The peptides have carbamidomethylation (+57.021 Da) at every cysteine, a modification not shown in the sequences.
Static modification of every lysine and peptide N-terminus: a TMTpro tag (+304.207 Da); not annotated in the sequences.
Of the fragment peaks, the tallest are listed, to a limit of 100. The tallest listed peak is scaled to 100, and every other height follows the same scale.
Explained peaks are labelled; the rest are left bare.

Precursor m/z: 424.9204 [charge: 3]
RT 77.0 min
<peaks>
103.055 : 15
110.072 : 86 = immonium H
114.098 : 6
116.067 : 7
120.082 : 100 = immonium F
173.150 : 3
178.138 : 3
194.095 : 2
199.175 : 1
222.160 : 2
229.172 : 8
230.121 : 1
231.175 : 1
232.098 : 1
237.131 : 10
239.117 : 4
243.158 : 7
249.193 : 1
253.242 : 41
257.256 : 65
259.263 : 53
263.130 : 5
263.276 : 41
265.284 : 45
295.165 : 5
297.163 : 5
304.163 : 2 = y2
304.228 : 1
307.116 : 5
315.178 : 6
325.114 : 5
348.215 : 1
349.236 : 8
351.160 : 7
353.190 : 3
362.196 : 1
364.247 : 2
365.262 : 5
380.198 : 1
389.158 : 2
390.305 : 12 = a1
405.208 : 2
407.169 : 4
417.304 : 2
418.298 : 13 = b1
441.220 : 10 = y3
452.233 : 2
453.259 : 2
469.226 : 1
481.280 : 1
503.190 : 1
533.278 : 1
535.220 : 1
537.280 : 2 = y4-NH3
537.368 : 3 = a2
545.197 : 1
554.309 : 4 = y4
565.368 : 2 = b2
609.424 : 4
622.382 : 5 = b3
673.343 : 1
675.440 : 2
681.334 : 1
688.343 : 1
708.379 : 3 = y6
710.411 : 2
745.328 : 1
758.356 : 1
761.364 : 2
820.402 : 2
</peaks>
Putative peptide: IFGPIHER, probability 90%
PTMs: only the fixed ones | Formula: C53[13C]7H94N14[15N]2O14 | Explained intensity: 37% | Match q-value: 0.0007 | Precursor neutral mass: 1271.739 Da | Residues whose order the peaks leave open: E7-R8

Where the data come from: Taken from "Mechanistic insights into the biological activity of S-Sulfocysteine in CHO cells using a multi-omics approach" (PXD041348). The specimen is from Cricetulus griseus. Recorded for this sample: run type: fraction series; strain: CHO-K1 GS; material: cells; extract: tryptic peptides, high pH reversed-phase fraction; fraction: fraction 4. Proteolytic enzyme: trypsin. The experiment used timsTOF Pro as its mass spectrometer.